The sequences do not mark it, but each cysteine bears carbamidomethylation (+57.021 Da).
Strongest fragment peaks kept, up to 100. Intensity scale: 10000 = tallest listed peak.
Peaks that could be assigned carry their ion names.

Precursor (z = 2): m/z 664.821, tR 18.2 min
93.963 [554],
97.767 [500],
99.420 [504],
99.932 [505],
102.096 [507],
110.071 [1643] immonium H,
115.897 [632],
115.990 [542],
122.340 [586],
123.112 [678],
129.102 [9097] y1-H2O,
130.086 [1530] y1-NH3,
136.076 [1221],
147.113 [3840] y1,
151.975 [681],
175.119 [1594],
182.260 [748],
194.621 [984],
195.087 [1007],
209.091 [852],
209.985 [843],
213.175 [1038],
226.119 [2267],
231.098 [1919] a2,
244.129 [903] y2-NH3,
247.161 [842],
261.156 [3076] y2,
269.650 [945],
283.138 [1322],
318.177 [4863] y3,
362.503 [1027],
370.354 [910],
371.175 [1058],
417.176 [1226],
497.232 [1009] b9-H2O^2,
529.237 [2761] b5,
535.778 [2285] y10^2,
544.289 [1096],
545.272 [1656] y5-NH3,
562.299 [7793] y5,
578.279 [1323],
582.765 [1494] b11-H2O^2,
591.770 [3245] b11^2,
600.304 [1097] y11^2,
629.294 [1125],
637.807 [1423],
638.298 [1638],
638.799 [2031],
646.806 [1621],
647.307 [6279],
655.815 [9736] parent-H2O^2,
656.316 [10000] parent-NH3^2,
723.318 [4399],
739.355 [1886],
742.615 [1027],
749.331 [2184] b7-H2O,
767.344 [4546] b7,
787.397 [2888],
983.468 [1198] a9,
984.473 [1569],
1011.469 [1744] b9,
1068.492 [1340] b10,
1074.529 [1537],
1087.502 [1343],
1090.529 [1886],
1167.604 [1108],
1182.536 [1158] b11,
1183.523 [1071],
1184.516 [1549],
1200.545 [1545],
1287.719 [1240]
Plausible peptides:
1) EEGGRHTPFGNK (secure, 99%)
Modifications: none | Calculated monoisotopic mass: 1327.6269 Da | Share of listed intensity explained: 56% | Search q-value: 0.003 | Source protein: Elongation factor Tu (tuf, A0A2G9IHV0) | Residues: 316-327 | Organism: Prevotella intermedia | Observed mass: 1327.627 Da

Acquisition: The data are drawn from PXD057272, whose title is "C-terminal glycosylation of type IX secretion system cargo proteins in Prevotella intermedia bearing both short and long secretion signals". The sample was prepared from Prevotella intermedia ATCC 25611 = DSM 20706. The digestion used trypsin. MS used: Orbitrap Fusion Lumos.